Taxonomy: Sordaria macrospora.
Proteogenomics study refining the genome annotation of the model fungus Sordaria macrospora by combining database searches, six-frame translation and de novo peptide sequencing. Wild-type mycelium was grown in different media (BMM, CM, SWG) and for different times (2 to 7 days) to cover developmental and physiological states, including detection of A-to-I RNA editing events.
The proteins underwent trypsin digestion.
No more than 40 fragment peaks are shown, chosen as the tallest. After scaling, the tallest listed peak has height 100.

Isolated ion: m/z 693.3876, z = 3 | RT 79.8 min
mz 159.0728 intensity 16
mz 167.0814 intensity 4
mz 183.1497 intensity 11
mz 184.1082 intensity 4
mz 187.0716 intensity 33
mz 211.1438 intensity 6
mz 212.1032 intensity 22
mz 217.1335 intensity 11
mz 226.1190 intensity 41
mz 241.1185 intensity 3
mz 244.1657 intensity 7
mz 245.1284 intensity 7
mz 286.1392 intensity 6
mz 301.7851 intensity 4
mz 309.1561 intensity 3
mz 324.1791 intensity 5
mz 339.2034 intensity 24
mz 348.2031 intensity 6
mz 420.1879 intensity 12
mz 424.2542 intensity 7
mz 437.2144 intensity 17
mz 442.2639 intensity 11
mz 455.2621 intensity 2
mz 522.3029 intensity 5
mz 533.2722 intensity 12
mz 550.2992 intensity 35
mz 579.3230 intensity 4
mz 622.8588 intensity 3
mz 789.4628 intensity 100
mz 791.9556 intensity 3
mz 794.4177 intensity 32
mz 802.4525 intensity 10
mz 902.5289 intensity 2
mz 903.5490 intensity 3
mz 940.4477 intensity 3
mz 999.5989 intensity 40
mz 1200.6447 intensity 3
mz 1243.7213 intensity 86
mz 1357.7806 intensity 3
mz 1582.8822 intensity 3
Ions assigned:
y2	244.17
y4	442.26
y5	579.32
y7	789.46
y9	999.60
y11	1243.72
b2	187.07
b3	286.14
y4-18	424.25
internal-IP-28	183.15
internal-PN-28	184.11
internal-IP	211.14
internal-PN	212.10
internal-PF-28	217.13
internal-PQ	226.12
internal-PF	245.13
internal-PNP	309.16
internal-PQI	339.20
internal-PLH	348.20
internal-PNPQ	437.21
internal-IPFP	455.26
internal-PNPQI	550.30
Assignment: DAVPNPQIPFPIPLHPTPK (prob. 0.99)
Calculated monoisotopic mass: 2077.1360 Da; Matched intensity: 80%; Bonds covered: 8 of 18; Source protein: PSP1 C-terminal domain-containing protein (SMACR_02460, A0A8S8ZNC2); Residues whose order the peaks leave open: D1-A2, P4-I8, P9-F10, P11-I12, P13-L14, P16-T17, P18-K19